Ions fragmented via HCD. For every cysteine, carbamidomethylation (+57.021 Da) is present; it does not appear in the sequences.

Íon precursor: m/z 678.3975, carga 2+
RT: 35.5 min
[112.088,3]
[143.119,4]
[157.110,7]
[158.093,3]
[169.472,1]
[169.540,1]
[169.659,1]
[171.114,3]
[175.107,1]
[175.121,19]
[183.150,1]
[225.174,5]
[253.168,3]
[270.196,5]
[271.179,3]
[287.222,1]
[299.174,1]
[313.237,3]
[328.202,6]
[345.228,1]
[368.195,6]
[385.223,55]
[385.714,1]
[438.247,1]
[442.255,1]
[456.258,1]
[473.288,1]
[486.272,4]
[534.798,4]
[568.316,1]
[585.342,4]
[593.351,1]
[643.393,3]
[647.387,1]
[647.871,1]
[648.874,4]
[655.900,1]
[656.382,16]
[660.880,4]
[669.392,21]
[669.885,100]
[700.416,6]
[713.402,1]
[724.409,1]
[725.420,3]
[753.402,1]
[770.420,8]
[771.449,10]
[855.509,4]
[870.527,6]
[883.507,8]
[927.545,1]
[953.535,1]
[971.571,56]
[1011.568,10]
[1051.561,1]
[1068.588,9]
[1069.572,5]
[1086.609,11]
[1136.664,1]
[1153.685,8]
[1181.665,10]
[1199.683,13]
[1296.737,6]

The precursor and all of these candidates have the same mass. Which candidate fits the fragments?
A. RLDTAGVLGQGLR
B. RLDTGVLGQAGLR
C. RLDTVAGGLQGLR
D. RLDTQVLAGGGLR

(C)

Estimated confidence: 99%
Peak assignments:
669.885 → precursor-NH3++
971.571 → y10+
385.223 → b3+
669.392 → precursor-H2O++
175.121 → y1+
656.382 → b6+
1199.683 → y12+
1086.609 → y11+
1181.665 → b12+
771.449 → y8+
1011.568 → b10+
1068.588 → b11+
883.507 → b9+
770.420 → b8+
1153.685 → a12+
157.110 → y1-H2O+
700.416 → y7+
368.195 → b3-NH3+
870.527 → y9+
328.202 → y3-NH3+
1069.572 → y11-NH3+
270.196 → b2+
534.798 → b11++
585.342 → b5+
855.509 → a9+
486.272 → b4+
143.119 → internal VA-CO
158.093 → y1-NH3+
171.114 → internal VA
112.088 → imm. R-NH3
253.168 → b2-NH3+
643.393 → y6+
271.179 → y2-NH3+
385.714 → b8++
1051.561 → b11-NH3+
456.258 → y4-NH3+
345.228 → y3+
299.174 → internal GLQ
473.288 → y4+
753.402 → b8-NH3+
442.255 → b9++
713.402 → b7+
568.316 → b5-NH3+